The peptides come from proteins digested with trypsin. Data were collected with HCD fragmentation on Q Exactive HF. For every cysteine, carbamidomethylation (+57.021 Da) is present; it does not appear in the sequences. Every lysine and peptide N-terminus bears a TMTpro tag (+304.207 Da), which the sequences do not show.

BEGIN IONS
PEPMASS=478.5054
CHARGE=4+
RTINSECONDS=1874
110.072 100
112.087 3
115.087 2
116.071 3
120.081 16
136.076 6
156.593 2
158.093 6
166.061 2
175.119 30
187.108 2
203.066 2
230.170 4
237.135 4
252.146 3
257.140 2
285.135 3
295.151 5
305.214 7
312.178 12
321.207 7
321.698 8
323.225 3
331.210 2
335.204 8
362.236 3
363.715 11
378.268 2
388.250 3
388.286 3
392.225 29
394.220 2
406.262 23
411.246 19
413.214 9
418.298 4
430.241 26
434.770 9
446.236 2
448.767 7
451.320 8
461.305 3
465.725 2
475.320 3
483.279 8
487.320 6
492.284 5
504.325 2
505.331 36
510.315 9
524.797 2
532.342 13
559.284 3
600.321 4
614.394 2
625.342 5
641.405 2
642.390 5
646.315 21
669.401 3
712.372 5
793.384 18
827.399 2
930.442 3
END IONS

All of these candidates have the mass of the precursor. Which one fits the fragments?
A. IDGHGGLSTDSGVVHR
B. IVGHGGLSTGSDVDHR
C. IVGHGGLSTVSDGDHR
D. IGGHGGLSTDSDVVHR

D, that is, IGGHGGLSTDSDVVHR. b and y ions matched: 7 for A, 4 for B, 4 for C and 18 for D.

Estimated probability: 0.99
Peak annotations: y1 (175.12) | y2 (312.18) | y2²⁺ (156.59) | y3 (411.25) | y4 (510.32) | y5 (625.34) | y6 (712.37) | y7 (827.40) | b1 (418.30) | b2 (475.32) | b3 (532.34) | b4 (669.40) | b4²⁺ (335.20) | b5²⁺ (363.72) | b6²⁺ (392.23) | b7²⁺ (448.77) | b8²⁺ (492.28) | b10²⁺ (600.32) | y1-NH3 (158.09) | y2-NH3 (295.15) | y3-NH3 (394.22) | b8-H2O²⁺ (483.28) | a4 (641.41) | int(DS) (203.07) | int(VH) (237.14) | immonium H (110.07) | immonium R-NH3 (112.09) | intact tag (305.21)
Likely co-fragmented peptide: TVHFSEPSAR (3+, m/z 478.93): y4 (430.24) | b2 (505.33) | y5 (559.28) | b3 (642.39) | y6 (646.32) | y7 (793.38) | y8 (930.44)